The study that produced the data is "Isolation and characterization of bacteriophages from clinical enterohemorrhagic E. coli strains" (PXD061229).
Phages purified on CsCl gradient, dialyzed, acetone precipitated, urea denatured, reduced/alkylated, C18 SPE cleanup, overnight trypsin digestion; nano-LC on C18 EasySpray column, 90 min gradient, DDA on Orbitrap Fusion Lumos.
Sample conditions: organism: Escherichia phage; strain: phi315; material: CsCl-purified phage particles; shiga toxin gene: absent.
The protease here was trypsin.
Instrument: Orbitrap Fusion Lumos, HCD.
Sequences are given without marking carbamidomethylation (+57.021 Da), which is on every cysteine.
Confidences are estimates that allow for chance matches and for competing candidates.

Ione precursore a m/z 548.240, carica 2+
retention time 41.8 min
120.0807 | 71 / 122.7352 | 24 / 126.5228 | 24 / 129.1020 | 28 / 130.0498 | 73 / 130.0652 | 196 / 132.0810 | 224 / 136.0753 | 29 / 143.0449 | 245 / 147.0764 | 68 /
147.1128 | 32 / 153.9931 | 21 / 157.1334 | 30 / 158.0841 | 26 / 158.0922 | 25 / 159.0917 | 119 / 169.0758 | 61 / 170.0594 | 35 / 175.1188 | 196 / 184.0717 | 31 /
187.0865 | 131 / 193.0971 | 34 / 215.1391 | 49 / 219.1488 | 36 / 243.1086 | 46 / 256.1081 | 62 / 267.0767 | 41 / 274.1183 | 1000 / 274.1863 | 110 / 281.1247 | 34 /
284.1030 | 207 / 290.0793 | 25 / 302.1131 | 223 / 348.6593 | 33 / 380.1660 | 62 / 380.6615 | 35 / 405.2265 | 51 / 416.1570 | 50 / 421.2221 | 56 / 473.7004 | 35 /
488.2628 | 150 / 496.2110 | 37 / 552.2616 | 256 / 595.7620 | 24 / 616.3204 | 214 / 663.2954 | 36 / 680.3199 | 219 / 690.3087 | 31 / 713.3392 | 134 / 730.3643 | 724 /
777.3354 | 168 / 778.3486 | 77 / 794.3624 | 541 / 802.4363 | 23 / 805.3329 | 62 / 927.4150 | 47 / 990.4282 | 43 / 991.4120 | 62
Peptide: DWNQM[Oxidation]MVR, probability 55%; DWNQMM[Oxidation]VR, probability 45%
Measured neutral mass: 1094.465 Da
Fragment ions under the best match: a2 274.1183, y6-64 730.3643, y6 794.3624, y4 552.2616, b2 302.1131, y5 680.3199, y5-64 616.3204, b2-18 284.1030, y1 175.1188, y6-17 777.3354, y4-64 488.2628, imm(W) 159.0917, y2 274.1863, y3 405.2265, b3 416.1570, NQ internal 243.1086, y5-17 663.2954, y1-17 158.0922